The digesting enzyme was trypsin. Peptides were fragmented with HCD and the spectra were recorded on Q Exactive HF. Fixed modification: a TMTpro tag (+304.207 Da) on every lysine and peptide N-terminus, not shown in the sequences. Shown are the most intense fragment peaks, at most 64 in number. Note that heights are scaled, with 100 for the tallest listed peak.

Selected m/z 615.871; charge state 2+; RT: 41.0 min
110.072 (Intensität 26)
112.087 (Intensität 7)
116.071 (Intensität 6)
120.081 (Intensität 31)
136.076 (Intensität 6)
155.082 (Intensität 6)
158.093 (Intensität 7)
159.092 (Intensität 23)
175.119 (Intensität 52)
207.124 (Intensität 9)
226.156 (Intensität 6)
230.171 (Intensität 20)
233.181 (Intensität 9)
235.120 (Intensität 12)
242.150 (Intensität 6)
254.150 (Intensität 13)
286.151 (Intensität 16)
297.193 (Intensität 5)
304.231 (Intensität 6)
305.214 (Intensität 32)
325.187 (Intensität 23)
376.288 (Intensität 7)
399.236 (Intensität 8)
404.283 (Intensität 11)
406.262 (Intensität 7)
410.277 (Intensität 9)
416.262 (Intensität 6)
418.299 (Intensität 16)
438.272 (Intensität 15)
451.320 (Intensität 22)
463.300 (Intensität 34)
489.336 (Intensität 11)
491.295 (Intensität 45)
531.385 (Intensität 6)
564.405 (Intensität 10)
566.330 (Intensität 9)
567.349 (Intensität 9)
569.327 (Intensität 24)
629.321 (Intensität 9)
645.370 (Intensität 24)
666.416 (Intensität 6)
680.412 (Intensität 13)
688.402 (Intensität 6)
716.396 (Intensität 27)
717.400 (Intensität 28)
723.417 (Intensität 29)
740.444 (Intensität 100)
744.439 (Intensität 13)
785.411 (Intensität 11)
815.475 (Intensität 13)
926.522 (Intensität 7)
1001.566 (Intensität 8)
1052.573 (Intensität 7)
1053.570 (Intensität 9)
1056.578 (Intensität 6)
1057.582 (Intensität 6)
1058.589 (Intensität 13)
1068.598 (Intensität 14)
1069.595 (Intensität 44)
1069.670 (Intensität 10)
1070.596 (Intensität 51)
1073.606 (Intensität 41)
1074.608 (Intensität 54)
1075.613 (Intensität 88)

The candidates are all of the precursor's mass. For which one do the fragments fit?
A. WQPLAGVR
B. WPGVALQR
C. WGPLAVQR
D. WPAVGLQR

B
Series b and y, matched ions: 4 for A, 7 for B, 4 for C and 5 for D.

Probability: 0.99
Fragment ions: 740.444 y7, 175.119 y1, 491.295 b1, 463.300 a1, 305.214 tag ion, 723.417 y7-NH3, 645.370 b3, 325.187 internal PGVA, 159.092 imm(W), 286.151 y2-NH3, 438.272 internal PGVAL, 744.439 b4, 815.475 b5, 254.150 internal PGV, 566.330 internal PGVALQ, 399.236 y3-NH3, 158.093 y1-NH3, 112.087 imm(R-NH3), 416.262 y3